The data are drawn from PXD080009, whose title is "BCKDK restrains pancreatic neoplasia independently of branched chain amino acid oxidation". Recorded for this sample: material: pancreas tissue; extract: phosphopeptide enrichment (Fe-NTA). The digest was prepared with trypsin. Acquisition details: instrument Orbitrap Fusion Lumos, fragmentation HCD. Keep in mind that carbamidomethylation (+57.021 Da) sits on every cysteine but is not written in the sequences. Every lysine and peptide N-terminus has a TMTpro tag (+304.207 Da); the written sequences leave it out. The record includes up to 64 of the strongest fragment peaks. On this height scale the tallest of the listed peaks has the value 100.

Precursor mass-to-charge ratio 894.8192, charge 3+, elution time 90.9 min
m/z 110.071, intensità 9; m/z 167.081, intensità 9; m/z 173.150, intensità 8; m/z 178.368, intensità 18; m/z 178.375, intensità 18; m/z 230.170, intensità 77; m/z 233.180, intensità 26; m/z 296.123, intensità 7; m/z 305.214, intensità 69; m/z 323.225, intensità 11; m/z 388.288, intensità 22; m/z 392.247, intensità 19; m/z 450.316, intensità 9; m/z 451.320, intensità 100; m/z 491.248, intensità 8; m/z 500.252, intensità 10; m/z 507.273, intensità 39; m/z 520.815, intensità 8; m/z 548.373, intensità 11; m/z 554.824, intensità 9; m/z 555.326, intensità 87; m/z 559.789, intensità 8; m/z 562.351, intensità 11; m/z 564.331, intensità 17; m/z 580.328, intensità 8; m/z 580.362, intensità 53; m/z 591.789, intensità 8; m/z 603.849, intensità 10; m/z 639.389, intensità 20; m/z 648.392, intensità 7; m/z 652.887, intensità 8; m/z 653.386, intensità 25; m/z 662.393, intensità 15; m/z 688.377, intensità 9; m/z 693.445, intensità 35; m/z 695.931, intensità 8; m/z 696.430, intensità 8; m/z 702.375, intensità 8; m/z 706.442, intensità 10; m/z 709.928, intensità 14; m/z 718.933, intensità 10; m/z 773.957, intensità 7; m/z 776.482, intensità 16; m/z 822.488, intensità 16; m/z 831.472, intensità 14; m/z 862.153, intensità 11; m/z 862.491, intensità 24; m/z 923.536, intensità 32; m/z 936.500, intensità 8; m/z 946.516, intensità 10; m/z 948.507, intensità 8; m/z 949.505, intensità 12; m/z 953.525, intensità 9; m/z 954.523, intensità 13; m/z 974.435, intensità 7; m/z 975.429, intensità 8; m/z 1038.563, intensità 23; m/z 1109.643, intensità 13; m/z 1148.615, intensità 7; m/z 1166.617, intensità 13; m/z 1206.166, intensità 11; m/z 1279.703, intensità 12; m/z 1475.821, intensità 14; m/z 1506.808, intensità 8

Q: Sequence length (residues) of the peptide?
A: Its length is 15 residues.

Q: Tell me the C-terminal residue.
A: K (lysine).

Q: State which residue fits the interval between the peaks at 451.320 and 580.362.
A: Difference 129.042, in line with glutamate (E) (residue mass 129.043).

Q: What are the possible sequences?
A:
1. SDTKS[+79.9663]PVLQDTEIEK	99%

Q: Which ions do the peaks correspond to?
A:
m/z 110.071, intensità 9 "?"; m/z 167.081, intensità 9 "?"; m/z 173.150, intensità 8 "?"; m/z 178.368, intensità 18 "?"; m/z 178.375, intensità 18 "?"; m/z 230.170, intensità 77 "?"; m/z 233.180, intensità 26 "?"; m/z 296.123, intensità 7 "?"; m/z 305.214, intensità 69 "intact tag"; m/z 323.225, intensità 11 "?"; m/z 388.288, intensità 22 "?"; m/z 392.247, intensità 19 "b1"; m/z 450.316, intensità 9 "?"; m/z 451.320, intensità 100 "y1"; m/z 491.248, intensità 8 "?"; m/z 500.252, intensità 10 "?"; m/z 507.273, intensità 39 "b2"; m/z 520.815, intensità 8 "b4²⁺"; m/z 548.373, intensità 11 "?"; m/z 554.824, intensità 9 "?"; m/z 555.326, intensità 87 "b5-H3PO4²⁺"; m/z 559.789, intensità 8 "?"; m/z 562.351, intensità 11 "y2-H2O"; m/z 564.331, intensità 17 "?"; m/z 580.328, intensità 8 "a3"; m/z 580.362, intensità 53 "y2"; m/z 591.789, intensità 8 "?"; m/z 603.849, intensità 10 "b6-H3PO4²⁺"; m/z 639.389, intensità 20 "?"; m/z 648.392, intensità 7 "?"; m/z 652.887, intensità 8 "?"; m/z 653.386, intensità 25 "b7-H3PO4²⁺"; m/z 662.393, intensità 15 "?"; m/z 688.377, intensità 9 "?"; m/z 693.445, intensità 35 "y3"; m/z 695.931, intensità 8 "?"; m/z 696.430, intensità 8 "?"; m/z 702.375, intensità 8 "b7²⁺"; m/z 706.442, intensità 10 "?"; m/z 709.928, intensità 14 "b8-H3PO4²⁺"; m/z 718.933, intensità 10 "?"; m/z 773.957, intensità 7 "b9-H3PO4²⁺"; m/z 776.482, intensità 16 "?"; m/z 822.488, intensità 16 "y4"; m/z 831.472, intensità 14 "b10-H3PO4²⁺"; m/z 862.153, intensità 11 "precursor-H3PO4³⁺"; m/z 862.491, intensità 24 "precursor-H3PO4³⁺ iso1"; m/z 923.536, intensità 32 "y5"; m/z 936.500, intensità 8 "?"; m/z 946.516, intensità 10 "b12-H3PO4²⁺"; m/z 948.507, intensità 8 "?"; m/z 949.505, intensità 12 "?"; m/z 953.525, intensità 9 "?"; m/z 954.523, intensità 13 "?"; m/z 974.435, intensità 7 "?"; m/z 975.429, intensità 8 "?"; m/z 1038.563, intensità 23 "y6"; m/z 1109.643, intensità 13 "b5-H3PO4"; m/z 1148.615, intensità 7 "y7-H2O"; m/z 1166.617, intensità 13 "y7"; m/z 1206.166, intensità 11 "?"; m/z 1279.703, intensità 12 "y8"; m/z 1475.821, intensità 14 "y10"; m/z 1506.808, intensità 8 "?"